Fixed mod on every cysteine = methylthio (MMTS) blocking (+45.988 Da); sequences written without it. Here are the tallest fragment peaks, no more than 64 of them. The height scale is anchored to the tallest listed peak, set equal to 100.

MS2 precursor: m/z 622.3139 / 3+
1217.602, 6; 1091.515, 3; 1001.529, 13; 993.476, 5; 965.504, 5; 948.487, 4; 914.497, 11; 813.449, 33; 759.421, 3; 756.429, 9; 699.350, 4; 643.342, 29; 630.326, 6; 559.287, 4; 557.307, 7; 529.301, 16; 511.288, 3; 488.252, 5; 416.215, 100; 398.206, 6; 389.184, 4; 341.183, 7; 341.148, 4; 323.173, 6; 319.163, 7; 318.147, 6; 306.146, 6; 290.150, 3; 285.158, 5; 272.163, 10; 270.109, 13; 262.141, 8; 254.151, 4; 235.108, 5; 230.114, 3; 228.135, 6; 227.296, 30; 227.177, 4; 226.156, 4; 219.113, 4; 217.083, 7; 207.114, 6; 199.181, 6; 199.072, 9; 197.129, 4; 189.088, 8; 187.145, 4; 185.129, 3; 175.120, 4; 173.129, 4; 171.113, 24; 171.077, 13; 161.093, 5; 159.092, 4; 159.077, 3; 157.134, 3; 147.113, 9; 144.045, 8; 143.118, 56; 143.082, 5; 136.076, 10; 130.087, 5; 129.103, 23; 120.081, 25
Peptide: GLTSFAASESTGLNLPGDK
Conf.: near certain
Modified residues: none
Calculated mass: 1863.9214 Da
Backbone bonds with an ion: 13 of 18
Precursor neutral mass: 1863.920 Da
Order not fixed by the main ion series: G1-L2, S4-A7, S8-E9
Explained peaks:
- immonium F, 120.081
- y1-H2O, 129.103
- y1-NH3, 130.087
- int(AA), 143.082
- a2, 143.118
- y1, 147.113
- int(AS), 159.077
- int(TS-CO), 161.093
- int(TS-H2O), 171.077
- b2, 171.113
- int(TS), 189.088
- int(SE-H2O), 199.072
- int(SF-CO), 207.114
- int(SE), 217.083
- int(FA), 219.113
- int(LN), 228.135
- int(AAS), 230.114
- int(SF), 235.108
- b3-H2O, 254.151
- y2, 262.141
- int(PGD), 270.109
- b3, 272.163
- int(GLN), 285.158
- int(FAA), 290.150
- int(SFA), 306.146
- y3, 319.163
- b4-H2O, 341.183
- y4-H2O, 398.206
- y4, 416.215
- b5-H2O, 488.252
- y5-H2O, 511.288
- y5, 529.301
- b6-H2O, 559.287
- b7-H2O, 630.326
- y6, 643.342
- y7, 756.429
- y8, 813.449
- y9, 914.497
- y10, 1001.529
- y12, 1217.602

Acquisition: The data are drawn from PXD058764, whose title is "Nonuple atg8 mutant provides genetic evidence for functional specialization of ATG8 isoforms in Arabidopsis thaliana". Species: Arabidopsis thaliana. Sample details: strain: Col-0; material: seedlings, 7-day-old; extract: streptavidin pull-down of biotinylated proteins, on-bead trypsin digest. Proteins were digested with trypsin. Instrument: Orbitrap Exploris 480, HCD.